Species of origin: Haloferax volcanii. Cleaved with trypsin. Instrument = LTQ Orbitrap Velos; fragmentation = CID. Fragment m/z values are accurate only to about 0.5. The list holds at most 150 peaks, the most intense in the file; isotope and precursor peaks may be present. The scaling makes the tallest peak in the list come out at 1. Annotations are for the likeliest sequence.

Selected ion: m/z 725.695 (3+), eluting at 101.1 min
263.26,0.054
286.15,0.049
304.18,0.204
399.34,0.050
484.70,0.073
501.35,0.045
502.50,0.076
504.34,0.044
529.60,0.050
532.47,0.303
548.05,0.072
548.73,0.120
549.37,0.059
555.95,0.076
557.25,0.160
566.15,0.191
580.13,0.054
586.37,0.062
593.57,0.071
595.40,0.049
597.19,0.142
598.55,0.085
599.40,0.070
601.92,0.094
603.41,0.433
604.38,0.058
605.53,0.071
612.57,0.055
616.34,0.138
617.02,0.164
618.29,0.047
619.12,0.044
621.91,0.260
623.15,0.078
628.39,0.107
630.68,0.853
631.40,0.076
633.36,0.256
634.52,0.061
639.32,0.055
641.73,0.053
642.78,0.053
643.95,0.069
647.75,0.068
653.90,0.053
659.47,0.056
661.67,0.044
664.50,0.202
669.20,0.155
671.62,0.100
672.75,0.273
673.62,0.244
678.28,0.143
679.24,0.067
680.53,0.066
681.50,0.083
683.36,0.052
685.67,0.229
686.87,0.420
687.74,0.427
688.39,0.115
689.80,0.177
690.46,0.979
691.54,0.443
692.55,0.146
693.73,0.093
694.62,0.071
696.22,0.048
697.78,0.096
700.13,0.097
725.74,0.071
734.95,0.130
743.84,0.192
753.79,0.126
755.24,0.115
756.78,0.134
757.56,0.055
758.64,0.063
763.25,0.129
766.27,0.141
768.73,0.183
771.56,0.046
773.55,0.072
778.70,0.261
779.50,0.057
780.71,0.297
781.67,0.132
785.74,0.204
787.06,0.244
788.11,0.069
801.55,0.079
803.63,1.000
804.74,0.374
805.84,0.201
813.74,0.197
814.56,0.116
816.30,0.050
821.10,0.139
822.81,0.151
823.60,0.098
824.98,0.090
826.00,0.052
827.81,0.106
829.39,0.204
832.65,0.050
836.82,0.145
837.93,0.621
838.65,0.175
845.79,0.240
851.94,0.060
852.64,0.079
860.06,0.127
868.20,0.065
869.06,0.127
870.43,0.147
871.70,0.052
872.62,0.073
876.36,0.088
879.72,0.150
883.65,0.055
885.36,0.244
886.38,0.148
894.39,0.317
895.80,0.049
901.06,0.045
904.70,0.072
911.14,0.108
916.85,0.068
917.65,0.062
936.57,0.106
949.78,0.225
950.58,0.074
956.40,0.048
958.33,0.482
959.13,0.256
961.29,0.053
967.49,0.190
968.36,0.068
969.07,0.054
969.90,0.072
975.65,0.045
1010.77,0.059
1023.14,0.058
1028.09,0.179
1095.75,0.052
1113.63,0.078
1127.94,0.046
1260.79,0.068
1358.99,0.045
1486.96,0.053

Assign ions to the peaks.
[(304.18, "y2"), (532.47, "y4"), (603.41, "y5"), (690.46, "y6"), (803.63, "y7"), (780.71, "y13^2+"), (894.39, "y15^2+"), (958.33, "y16^2+"), (502.50, "b4"), (616.34, "b5"), (566.15, "b9^2+"), (630.68, "b10^2+"), (686.87, "b11^2+"), (743.84, "b12^2+"), (787.06, "b13^2+"), (822.81, "b14^2+"), (936.57, "b16^2+"), (813.74, "b14-18^2+"), (829.39, "b7-17 or y14-17^2+"), (604.38, "y5 isotope"), (691.54, "y6 isotope"), (804.74, "y7 isotope")]

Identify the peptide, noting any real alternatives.
MEQLNETQREILSALDER (confidence 99%)

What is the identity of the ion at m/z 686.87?
The signal at m/z 686.87 corresponds to b11^2+, namely the first 11 residues (MEQLNETQREI), charge 2+.

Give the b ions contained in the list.
b4, b5, b9, b10, b11, b12, b13, b14 and b16.

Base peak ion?
m/z 803.63 corresponds to y7, i.e. the last 7 residues (LSALDER), charge 1+.

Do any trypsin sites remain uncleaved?
missed=1; after R9.